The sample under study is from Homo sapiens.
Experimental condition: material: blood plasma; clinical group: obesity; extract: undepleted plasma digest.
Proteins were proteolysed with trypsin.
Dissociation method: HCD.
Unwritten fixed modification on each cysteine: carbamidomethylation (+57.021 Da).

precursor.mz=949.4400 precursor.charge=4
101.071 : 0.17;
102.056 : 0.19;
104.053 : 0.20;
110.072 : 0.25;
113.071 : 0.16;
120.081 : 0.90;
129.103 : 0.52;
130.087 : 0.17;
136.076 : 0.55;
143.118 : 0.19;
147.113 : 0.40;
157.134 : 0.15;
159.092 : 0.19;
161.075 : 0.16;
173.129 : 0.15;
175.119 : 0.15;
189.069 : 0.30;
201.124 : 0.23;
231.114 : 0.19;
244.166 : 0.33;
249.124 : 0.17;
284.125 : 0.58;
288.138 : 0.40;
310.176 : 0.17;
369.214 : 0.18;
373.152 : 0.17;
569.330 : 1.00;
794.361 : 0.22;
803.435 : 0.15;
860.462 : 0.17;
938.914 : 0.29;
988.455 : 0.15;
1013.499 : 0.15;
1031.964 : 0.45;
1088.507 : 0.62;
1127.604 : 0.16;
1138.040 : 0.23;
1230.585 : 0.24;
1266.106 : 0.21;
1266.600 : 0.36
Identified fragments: imm(F) 120.081 | y(20)^2+ 1088.507 | imm(Y) 136.076 | y(19)^2+ 1031.964 | b(3) 288.138 | y(24)^2+ 13C 1266.600 | b(2) 189.069 | y(17)^2+ 938.914 | imm(H) 110.072 | y(23)^2+ 1230.585 | y(21)^2+ 1138.040 | int. IS 201.124 | y(6) 794.361 | y(24)^2+ 1266.106 | imm(M) 104.053 | imm(E) 102.056 | a(2) 161.075 | y(1) 175.119 | y(18)^2+ 988.455 | int. IS-CO 173.129
Matches: {"GMVLDENYN(deam)NLANAVISVSGINHDVTSGDHGDYFR": "30%", "GMVLDEN(deam)YNNLANAVISVSGINHDVTSGDHGDYFR": "25%", "GMVLDENYNN(deam)LANAVISVSGINHDVTSGDHGDYFR": "20%", "GMVLDENYNNLAN(deam)AVISVSGINHDVTSGDHGDYFR": "5%", "anything else": "20%"}
Protein match: Carboxypeptidase N catalytic chain (CPN1, P15169) | Taxon: Homo sapiens | Precursor neutral mass: 3793.731 Da